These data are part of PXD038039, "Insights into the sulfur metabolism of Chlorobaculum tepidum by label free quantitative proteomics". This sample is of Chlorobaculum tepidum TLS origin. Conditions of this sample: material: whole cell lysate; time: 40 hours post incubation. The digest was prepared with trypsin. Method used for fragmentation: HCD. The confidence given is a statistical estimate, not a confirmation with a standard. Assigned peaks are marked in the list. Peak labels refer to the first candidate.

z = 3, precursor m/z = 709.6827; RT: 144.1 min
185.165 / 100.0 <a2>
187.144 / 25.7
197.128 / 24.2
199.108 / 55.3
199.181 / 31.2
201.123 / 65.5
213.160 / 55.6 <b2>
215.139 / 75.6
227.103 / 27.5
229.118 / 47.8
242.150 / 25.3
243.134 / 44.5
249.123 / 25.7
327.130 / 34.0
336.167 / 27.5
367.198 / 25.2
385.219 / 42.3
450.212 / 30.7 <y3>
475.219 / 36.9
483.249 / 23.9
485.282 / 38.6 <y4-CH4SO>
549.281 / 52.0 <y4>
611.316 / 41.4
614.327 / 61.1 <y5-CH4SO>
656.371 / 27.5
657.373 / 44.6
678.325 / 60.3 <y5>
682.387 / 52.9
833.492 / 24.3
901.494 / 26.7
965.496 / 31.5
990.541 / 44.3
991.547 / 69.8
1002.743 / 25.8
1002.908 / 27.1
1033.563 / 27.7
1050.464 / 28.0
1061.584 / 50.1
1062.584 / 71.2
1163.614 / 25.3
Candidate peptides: {"VIVEYPTFEEELEVM(+15.99)QR": 0.90}
Mass error: +1.0 ppm
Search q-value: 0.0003
Protein's organism: Chlorobaculum tepidum
Precursor neutral mass: 2126.026 Da
Residues whose order the peaks leave open: V1-I2, V3-L12, M15-R17